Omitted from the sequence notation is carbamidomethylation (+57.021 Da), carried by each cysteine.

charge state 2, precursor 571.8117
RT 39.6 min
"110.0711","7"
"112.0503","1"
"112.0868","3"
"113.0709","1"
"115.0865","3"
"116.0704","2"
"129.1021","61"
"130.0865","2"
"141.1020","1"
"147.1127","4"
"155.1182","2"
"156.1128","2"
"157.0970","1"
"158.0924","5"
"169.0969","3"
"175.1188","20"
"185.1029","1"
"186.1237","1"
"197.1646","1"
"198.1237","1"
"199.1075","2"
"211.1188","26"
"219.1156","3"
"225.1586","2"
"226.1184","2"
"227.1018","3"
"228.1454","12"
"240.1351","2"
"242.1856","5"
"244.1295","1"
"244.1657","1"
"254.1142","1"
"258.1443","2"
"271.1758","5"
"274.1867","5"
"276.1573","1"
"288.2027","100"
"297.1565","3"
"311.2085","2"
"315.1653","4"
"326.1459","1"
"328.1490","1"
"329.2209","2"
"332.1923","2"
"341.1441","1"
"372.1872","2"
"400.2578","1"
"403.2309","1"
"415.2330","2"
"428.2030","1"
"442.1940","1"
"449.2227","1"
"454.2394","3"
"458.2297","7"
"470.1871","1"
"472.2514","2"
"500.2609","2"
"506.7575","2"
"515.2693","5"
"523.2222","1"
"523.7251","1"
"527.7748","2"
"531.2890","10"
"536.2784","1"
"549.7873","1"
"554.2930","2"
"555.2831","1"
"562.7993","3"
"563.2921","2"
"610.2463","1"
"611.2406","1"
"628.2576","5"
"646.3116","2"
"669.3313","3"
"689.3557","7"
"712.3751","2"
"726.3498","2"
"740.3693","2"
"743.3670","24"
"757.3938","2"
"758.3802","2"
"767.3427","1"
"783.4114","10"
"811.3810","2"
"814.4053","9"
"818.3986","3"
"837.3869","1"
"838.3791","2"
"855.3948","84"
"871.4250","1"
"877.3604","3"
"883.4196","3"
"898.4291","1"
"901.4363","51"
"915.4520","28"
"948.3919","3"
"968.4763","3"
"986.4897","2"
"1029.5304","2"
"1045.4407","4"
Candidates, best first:
  LKSAPDQEVR, confident, 99%
Elemental formula: C48H83N15O17
Cleavages seen: 9 of 9
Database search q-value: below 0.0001
From protein: ADP-ribosylation factor-like protein 3 (Arl3, Q9WUL7)
Organism: Mus musculus
Order taken from the database: none
Labelled peaks: y1 +R = 175.1188 | y2 +V = 274.1867 | y3 +E = 403.2309 | y4 +Q = 531.2890 | y5 +D = 646.3116 | y6 +P = 743.3670 | y6++ = 372.1872 | y7 +A = 814.4053 | y8 +S = 901.4363 | y9 +K = 1029.5304 | y9++ = 515.2693 | b2 +LK = 242.1856 | b3 +S = 329.2209 | b4 +A = 400.2578 | y1-NH3 = 158.0924 | y8-H2O = 883.4196 | y9-NH3++ = 506.7575 | b2-NH3 = 225.1586 | b3-H2O = 311.2085 | parent-NH3++ = 563.2921 | internal PDQ = 341.1441 | internal PDQE = 470.1871 | immonium R-NH3 = 112.0868
Likely co-fragmented peptide: ARPETNADLR, 2+, precursor 571.80. Ions: b2 = 228.1454 | y2 = 288.2027 | b4 = 454.2394 | b6 = 669.3313 | y6 = 689.3557 | b7 = 740.3693 | y7 = 818.3986 | b8 = 855.3948 | y8 = 915.4520 | b9 = 968.4763

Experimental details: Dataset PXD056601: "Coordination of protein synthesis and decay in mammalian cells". The sample material stems from Mus musculus. Proteolysis: trypsin. The measurements used Orbitrap Exploris 480 as the mass spectrometer and HCD for fragmentation.